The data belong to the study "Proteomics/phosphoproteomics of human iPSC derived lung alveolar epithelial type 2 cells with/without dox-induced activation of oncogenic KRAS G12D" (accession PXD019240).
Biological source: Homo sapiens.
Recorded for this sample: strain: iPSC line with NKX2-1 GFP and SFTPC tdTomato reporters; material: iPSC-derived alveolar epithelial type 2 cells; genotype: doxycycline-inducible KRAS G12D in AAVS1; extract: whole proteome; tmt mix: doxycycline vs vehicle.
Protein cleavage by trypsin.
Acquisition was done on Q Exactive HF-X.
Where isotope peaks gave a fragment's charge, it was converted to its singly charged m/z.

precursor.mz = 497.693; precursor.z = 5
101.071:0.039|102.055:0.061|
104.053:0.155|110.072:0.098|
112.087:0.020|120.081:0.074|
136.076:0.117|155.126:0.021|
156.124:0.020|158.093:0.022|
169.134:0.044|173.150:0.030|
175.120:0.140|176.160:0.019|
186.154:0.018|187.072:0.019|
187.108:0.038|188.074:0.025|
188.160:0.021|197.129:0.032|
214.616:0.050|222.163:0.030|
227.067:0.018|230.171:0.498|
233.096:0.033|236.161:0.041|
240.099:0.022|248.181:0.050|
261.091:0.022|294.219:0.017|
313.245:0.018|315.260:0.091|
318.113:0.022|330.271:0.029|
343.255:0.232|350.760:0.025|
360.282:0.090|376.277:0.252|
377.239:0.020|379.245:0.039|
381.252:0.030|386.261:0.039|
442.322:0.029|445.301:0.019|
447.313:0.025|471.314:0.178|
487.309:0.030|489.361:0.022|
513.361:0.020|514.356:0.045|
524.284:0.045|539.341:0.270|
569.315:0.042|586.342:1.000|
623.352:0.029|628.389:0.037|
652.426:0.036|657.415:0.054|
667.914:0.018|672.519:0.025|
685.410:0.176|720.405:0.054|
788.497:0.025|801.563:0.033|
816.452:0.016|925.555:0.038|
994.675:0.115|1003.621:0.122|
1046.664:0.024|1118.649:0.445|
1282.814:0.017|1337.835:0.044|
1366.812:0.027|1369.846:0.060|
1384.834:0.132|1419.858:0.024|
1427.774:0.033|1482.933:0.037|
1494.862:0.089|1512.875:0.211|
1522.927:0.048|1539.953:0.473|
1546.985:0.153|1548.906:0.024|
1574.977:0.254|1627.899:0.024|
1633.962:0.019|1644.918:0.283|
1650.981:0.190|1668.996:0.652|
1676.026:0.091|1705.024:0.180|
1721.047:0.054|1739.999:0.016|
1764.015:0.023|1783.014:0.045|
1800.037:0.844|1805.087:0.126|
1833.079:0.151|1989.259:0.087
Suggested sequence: (tmt)-IQDVMEGLSK(tmt)HK(tmt)QQR
Confidence in the match: very high
Molecular formula: C99[13C]12H189N28[15N]3O30S
Calculated mass: 2483.4251 Da
Share of listed intensity explained: 53%
Bond coverage: 12 of 14
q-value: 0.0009
Species: Homo sapiens
Identified fragments: 175.120: y1, 788.497: y4, 925.555: y5, 1282.814: y6, 1369.846: y7, 1482.933: y8, 1539.953: y9, 1668.996: y10, 1800.037: y11, 343.255: b1, 471.314: b2, 586.342: b3, 685.410: b4, 816.452: b5, 158.093: y1-NH3, 1522.927: y9-NH3, 1650.981: y10-H2O, 1783.014: y11-NH3, 569.315: b3-NH3, 315.260: a1, 657.415: a4, 187.072: int EG, 233.096: int ME-CO, 261.091: int ME, 318.113: int MEG, 445.301: int SK(tmt), 101.071: immonium Q, 102.055: immonium E, 104.053: immonium M, 110.072: immonium H, 112.087: immonium R-NH3, 230.171: intact tag